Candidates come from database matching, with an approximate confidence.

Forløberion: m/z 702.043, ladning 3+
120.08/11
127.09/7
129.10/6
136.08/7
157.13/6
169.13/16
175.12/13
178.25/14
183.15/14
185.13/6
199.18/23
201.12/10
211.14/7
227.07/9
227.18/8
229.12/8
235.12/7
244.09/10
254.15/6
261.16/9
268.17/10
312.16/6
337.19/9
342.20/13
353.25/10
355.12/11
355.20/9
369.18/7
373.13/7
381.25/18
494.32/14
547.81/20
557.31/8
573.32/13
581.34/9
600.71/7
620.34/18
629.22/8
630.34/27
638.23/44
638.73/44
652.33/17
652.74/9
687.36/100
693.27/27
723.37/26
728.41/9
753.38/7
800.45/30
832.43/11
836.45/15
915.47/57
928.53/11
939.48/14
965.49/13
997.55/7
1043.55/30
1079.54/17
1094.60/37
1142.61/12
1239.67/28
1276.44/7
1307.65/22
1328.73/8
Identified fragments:
1094.60	y10
199.18	a2
547.81	y10^2
939.48	y17^2
175.12	y1
342.20	b3
965.49	b18^2
120.08	immonium F
832.43	y15^2
227.18	b2
1328.73	y12
557.31	y5
997.55	y9
Best candidate: LLDVGFMPHPPIMVPEVGR
Est. probability: 0.90
Formula: C97H154N24O24S2 | Calculated monoisotopic mass: 2103.1009 Da | Matched intensity: 18% | Bonds covered: 8 of 18 | Precursor neutral mass: 2103.107 Da | Residues the ladder does not order: G5-M7, P8-H9, P11-V14, P15-G18

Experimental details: Sample: Moorella thermoacetica ATCC 39073. The digestion used trypsin. Fragmentation: HCD; instrument: Orbitrap Fusion Lumos.